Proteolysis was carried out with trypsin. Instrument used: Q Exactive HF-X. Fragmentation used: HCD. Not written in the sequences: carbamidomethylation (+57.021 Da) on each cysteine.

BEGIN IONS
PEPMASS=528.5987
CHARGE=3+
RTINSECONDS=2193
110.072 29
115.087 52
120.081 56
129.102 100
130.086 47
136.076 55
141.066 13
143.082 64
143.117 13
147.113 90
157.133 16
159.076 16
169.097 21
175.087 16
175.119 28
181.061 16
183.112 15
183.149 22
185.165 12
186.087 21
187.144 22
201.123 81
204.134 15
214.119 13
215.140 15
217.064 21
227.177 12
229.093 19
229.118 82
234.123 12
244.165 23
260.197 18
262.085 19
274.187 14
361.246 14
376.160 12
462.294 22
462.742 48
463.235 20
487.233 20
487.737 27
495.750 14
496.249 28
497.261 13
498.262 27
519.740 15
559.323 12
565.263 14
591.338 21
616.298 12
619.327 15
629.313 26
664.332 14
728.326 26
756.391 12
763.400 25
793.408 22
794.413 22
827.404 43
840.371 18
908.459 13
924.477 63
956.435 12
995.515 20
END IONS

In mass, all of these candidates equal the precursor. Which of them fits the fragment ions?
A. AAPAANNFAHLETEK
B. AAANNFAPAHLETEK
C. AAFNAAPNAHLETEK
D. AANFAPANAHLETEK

The answer is B.

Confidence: 0.99
Peak assignments: 147.113 -> y1, 619.327 -> y5, 756.391 -> y6, 924.477 -> y8, 462.742 -> y8²⁺, 995.515 -> y9, 498.262 -> y9²⁺, 143.082 -> b2, 214.119 -> b3, 129.102 -> y1-H2O, 130.086 -> y1-NH3, 115.087 -> a2, 376.160 -> internal NNF, 110.072 -> immonium H, 120.081 -> immonium F